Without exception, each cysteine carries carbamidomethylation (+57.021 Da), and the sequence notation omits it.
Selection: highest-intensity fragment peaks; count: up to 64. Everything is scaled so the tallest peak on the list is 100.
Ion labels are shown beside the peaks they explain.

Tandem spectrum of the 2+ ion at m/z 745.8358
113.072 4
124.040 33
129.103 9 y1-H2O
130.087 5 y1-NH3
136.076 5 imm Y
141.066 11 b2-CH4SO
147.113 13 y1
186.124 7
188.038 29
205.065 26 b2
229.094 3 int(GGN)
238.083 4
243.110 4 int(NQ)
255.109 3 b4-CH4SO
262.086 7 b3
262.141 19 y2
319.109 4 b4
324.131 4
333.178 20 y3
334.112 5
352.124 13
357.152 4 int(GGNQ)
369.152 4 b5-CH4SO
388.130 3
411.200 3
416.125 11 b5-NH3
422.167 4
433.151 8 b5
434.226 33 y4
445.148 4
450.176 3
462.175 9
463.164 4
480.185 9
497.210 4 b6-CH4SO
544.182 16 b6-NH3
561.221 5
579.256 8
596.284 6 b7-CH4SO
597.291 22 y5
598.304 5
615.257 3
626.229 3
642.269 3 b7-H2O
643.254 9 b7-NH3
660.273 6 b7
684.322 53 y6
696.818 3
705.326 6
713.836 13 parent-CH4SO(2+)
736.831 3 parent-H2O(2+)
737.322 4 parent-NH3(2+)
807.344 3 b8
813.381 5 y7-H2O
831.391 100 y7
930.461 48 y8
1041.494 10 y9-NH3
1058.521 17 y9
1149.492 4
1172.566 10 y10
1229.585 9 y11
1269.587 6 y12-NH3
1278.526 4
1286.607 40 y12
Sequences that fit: {"GM(ox)GGNQVFSYTADK": 0.99}
Theoretical neutral mass: 1489.6507 Da
Backbone bonds with an ion: 12 of 13
From protein: Polypeptide N-acetylgalactosaminyltransferase 13 (GALNT13, Q8IUC8)
Precursor neutral mass: 1489.657 Da
Stretches of unproven order: G1-M2

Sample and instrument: Sample species: Homo sapiens. Fragmentation mode: HCD.